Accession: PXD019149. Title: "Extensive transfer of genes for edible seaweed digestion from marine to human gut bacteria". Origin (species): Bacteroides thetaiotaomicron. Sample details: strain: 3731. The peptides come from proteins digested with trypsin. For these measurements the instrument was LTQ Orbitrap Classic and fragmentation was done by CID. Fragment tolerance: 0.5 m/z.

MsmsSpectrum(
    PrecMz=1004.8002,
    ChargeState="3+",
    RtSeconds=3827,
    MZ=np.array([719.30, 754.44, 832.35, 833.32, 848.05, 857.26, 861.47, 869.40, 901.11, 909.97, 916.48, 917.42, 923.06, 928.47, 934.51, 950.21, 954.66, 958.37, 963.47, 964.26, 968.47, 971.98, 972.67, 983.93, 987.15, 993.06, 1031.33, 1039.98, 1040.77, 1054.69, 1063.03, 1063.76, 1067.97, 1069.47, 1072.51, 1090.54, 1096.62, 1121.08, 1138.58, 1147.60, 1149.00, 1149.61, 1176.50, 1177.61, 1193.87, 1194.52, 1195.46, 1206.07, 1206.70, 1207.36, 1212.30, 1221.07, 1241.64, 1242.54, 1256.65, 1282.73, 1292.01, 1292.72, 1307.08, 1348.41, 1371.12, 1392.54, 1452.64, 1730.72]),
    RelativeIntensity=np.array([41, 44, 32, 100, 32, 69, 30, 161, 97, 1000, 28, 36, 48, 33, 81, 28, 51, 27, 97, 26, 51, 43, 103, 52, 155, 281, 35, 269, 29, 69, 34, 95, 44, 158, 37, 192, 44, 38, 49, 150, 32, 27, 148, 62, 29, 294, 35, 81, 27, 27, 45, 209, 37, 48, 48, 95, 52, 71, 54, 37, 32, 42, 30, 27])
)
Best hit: ATVQTAFNTPYPGPN[+0.9840]GIGGVTVDGNSSDM[+15.9949]K
ID confidence: strong
Next best: none
Molecular formula: C128H198N34O48S
Matched intensity: 67%
Observed mass: 3011.379 Da
Assigned peaks:
  719.30 b7+
  754.44 y7+
  833.32 b8+ or y17++
  861.47 y18++
  869.40 y8+
  901.11 y19-H2O++
  909.97 y19++
  916.48 b9-H2O+
  923.06 b19++
  934.51 b9+
  963.47 b20-H2O++
  968.47 y9+
  972.67 b20++
  1039.98 y21++
  1063.76 b22-H2O++
  1069.47 y10+
  1090.54 y22++
  1147.60 y23++
  1176.50 b11-H2O+
  1194.52 b11+
  1195.46 b11+ M+1
  1221.07 y24++
  1256.65 y25++
  1282.73 y13+
  1307.08 y26++
  1371.12 y27++
  1452.64 y15+
  1730.72 b17+